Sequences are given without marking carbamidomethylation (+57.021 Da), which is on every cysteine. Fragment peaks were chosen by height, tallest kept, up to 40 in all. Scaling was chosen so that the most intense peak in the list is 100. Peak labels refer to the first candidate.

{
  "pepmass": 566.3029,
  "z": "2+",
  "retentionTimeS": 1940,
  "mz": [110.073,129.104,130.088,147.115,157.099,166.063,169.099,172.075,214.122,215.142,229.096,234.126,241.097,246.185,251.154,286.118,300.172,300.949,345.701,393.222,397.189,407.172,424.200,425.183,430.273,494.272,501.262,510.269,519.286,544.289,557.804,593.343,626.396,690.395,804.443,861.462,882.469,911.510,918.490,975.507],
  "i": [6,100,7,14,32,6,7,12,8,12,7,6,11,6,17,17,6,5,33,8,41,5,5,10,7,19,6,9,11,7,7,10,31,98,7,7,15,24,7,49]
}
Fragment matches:
| m/z | ion |
|---|---|
| 129.104 | a(2) |
| 130.088 | y(1)-NH3 |
| 147.115 | y(1) |
| 157.099 | b(2) |
| 172.075 | int. GN |
| 214.122 | b(3) |
| 229.096 | int. GGN |
| 246.185 | y(2) |
| 286.118 | int. GGGN |
| 345.701 | y(6)(2+) |
| 393.222 | y(3) |
| 424.200 | b(6)-H2O |
| 425.183 | b(6)-NH3 |
| 430.273 | y(4)-CH4SO |
| 494.272 | y(4) |
| 544.289 | int. PVTM[+15.9949]V |
| 593.343 | y(5) |
| 626.396 | y(6)-CH4SO |
| 690.395 | y(6) |
| 804.443 | y(7) |
| 861.462 | y(8) |
| 911.510 | y(10)-CH4SO |
| 918.490 | y(9) |
| 975.507 | y(10) |
Best hit: GVGGGNPVTM[+15.9949]VK
Est. probability: 99%
PTMs: oxidation on M10 | Chemical formula: C47H82N14O16S | Calculated mass: 1130.5754 Da | Bond coverage: 10 of 11 | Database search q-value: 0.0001 | Organism: Carnobacterium maltaromaticum | Measured neutral mass: 1130.591 Da

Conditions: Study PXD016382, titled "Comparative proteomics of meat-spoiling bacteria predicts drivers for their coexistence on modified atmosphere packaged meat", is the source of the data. Sample conditions: material: bacterial cells; medium: meat simulation medium; time: exponential growth phase. Proteolysis: trypsin. The peptide ions were fragmented by HCD; the mass spectrometer was Q Exactive HF-X.